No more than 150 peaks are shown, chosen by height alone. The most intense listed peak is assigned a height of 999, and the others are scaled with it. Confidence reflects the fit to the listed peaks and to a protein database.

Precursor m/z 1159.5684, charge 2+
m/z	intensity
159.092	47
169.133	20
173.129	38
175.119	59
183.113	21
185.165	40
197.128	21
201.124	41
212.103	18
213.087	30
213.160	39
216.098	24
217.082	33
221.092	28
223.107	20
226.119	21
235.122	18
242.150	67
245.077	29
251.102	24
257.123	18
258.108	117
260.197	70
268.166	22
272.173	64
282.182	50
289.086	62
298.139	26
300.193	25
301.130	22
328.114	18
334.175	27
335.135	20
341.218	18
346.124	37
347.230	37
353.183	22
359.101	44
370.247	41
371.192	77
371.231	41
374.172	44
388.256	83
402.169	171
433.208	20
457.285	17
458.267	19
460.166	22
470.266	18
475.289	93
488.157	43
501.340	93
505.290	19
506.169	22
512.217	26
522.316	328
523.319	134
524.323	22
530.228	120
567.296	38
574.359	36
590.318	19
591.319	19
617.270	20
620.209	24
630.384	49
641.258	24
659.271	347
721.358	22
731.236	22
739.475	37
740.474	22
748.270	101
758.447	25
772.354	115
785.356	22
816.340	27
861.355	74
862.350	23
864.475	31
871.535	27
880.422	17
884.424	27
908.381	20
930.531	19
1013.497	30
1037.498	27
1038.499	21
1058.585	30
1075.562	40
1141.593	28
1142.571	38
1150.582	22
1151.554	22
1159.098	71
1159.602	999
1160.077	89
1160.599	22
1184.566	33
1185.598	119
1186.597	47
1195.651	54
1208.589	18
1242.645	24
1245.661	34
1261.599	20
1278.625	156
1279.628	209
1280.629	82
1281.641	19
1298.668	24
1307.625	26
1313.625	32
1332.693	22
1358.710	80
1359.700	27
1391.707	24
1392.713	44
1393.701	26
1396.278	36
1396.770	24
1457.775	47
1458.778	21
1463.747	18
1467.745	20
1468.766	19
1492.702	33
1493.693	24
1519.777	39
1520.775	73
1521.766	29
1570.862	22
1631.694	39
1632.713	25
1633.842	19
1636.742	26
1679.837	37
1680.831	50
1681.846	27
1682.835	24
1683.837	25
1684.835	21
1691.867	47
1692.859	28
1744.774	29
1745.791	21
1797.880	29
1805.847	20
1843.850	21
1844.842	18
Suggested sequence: C[Carbamidomethyl]Q[Ammonia-loss]SFNQLVYHQNEIVQSLK - 0.70
Marked peaks:
260.197	y2
347.230	y3
359.101	b3
457.285	y4-H2O
458.267	y4-NH3
475.289	y4
488.157	b4-H2O
506.169	b4
574.359	y5
620.209	b5
731.236	b6-NH3
748.270	b6
816.340	b13++
861.355	b7
930.531	y8
1058.585	y9
1195.651	y10
1358.710	y11
1457.775	y12
1458.778	y12 iso1
1570.862	y13
1631.694	b13
1744.774	b14
1745.791	b14 iso1
1843.850	b15
1844.842	b15 iso1

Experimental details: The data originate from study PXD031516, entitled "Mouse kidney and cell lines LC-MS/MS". organism=Mus musculus. Experimental condition: genotype: wild type. The proteins underwent trypsin digestion. Fragmentation = HCD.